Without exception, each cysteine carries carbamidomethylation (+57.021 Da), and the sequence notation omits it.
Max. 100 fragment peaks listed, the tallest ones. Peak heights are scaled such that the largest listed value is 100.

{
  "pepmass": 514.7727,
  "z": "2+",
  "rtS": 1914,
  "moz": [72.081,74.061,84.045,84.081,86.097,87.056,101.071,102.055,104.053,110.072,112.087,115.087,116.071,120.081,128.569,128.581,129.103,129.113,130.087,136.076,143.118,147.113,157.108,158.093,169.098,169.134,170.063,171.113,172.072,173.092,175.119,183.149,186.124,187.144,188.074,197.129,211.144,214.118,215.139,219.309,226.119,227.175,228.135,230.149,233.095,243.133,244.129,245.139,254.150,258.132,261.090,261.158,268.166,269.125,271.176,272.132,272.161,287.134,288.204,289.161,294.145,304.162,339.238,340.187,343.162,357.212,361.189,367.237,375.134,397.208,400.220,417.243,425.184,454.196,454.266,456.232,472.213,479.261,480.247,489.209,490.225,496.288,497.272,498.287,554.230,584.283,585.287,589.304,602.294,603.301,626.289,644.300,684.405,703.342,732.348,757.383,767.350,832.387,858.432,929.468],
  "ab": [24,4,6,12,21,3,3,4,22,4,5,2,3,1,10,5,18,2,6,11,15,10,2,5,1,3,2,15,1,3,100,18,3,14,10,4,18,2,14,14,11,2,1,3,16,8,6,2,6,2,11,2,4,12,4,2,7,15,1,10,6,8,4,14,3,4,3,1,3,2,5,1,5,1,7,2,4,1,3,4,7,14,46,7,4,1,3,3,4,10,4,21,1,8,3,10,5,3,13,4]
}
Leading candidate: VATLEPENR (near certain)
Formula: C43H73N13O16
Calculated mass: 1027.5298 Da
Mass error: +1.0 ppm
Backbone bonds with an ion: 7 of 8
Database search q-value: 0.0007
Protein: peptidylprolyl isomerase (zda, Q7K3D4)
Position in protein: 313-321
Protein's organism: Drosophila melanogaster
Neutral mass: 1027.531 Da
Peak annotations:
72.081: imm(V)
74.061: imm(T)
84.045: imm(E-H2O)
86.097: imm(L/I)
87.056: imm(N)
102.055: imm(E)
112.087: imm(R-NH3)
129.113: imm(R)
143.118: a2
157.108: y1-H2O
158.093: y1-NH3
171.113: b2
175.119: y1
254.150: b3-H2O
258.132: y4(2+)
272.132: y2-NH3
272.161: b3
289.161: y2
340.187: internal-LEP
367.237: b4-H2O
456.232: y8-H2O(2+)
626.289: y5-H2O
644.300: y5
757.383: y6
858.432: y7
929.468: y8

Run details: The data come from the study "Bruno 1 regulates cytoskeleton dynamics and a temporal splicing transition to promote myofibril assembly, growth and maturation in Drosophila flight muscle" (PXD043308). Species sampled: Drosophila melanogaster. Sample details: material: flight muscle. Protease used: trypsin. The fragmentation method was HCD, and the measurements were made on Q Exactive HF.